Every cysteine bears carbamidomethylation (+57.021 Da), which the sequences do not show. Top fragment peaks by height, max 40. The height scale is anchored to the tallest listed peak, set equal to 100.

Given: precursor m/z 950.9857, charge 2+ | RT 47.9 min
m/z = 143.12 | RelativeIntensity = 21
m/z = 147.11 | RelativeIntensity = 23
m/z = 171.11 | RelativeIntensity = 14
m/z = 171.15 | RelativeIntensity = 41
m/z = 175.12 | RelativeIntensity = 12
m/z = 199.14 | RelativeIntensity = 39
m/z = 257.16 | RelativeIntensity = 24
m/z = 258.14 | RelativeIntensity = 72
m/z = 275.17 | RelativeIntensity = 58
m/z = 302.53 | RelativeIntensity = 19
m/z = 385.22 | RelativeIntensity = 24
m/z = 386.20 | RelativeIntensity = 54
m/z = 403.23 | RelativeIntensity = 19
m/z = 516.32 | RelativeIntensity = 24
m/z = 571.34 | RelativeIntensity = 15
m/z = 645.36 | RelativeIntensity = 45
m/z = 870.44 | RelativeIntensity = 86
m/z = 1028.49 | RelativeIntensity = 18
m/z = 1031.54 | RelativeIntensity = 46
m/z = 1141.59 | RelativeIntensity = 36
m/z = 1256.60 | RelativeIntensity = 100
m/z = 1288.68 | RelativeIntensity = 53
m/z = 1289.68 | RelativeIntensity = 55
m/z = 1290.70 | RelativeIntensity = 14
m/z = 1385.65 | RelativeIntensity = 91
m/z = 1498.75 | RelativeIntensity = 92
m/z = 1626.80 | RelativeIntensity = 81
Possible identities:
  AVDALREDGTLDELQQK	secure
PTMs: none
Theoretical neutral mass: 1899.9538 Da
Precursor mass error: +1.6 ppm
Share of listed intensity explained: 79%
Cleavages seen: 9 of 16
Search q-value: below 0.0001
Source protein: Amino acid ABC transporter substrate-binding protein (DC432_12475, A0A2T7W9W0)
Position in protein: 270-286
Measured neutral mass: 1899.957 Da
Residues whose order the peaks leave open: A1-V2, D3-D8, G9-T10
Assigned peaks: 143.12 [a2] | 147.11 [y1] | 171.11 [b2] | 257.16 [y2-H2O] | 258.14 [a3] | 275.17 [y2] | 385.22 [y3-H2O] | 386.20 [y3-NH3] | 403.23 [y3] | 516.32 [y4] | 645.36 [y5] | 870.44 [b8] | 1028.49 [b10] | 1031.54 [y9] | 1141.59 [b11] | 1256.60 [b12] | 1385.65 [b13] | 1498.75 [b14] | 1626.80 [b15]

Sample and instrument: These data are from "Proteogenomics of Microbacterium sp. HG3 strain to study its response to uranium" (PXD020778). Sample origin: Microbacterium sp. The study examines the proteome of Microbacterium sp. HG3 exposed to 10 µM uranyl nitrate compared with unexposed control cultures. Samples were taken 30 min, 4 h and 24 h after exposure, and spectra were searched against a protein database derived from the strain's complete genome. The sample: strain: HG3. Digested with trypsin. Acquisition was done on Q Exactive HF.